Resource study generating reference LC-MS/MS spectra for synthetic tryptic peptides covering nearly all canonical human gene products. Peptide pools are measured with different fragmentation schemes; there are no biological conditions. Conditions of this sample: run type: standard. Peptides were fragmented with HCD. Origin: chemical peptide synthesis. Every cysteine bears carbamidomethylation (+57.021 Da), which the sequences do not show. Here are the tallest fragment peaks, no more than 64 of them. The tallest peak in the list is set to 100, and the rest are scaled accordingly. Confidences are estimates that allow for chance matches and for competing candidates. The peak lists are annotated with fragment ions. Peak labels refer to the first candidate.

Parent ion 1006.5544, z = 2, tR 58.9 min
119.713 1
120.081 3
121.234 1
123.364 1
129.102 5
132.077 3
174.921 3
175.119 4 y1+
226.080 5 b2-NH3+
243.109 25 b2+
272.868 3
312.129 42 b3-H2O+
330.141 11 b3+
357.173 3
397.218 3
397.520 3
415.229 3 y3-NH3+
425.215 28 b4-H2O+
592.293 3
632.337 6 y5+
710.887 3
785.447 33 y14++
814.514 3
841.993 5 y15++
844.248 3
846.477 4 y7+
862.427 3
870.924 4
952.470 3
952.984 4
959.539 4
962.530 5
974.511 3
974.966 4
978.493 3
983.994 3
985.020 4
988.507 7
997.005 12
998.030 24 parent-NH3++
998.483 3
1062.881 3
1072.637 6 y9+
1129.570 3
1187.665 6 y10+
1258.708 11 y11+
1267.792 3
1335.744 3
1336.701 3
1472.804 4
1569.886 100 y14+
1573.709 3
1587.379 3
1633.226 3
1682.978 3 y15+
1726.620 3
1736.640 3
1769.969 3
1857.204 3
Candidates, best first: {"NQSIPTLADLLTLAEKER": "almost certain"}
Calculated mass: 2011.0950 Da | Mass error: -0.4 ppm | Bonds covered: 9 of 17